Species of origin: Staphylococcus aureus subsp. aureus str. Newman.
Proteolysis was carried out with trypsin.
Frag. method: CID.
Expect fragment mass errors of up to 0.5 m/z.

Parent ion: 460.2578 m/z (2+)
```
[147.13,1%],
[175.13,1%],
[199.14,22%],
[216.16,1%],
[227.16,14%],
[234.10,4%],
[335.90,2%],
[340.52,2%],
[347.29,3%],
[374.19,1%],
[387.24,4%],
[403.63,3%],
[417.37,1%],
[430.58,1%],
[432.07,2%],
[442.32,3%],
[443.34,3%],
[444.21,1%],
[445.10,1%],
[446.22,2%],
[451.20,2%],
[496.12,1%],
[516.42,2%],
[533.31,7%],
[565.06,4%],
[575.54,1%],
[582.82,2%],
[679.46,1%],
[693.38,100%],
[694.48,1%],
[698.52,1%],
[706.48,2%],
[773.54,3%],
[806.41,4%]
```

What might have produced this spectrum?
LIC(+57.02)SWLK
Confidence in the match: confident
Runners-up: nothing close

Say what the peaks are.
147.13 y1 +K, 533.31 y4 +SWL, 693.38 y5 +C(+57.02), 347.29 y5(2+), 806.41 y6 +I, 403.63 y6(2+), 227.16 b2 +LI, 387.24 b3 +C(+57.02), 773.54 b6 +SWL, 199.14 a2, 451.20 precursor-H2O(2+), 694.48 y5 iso1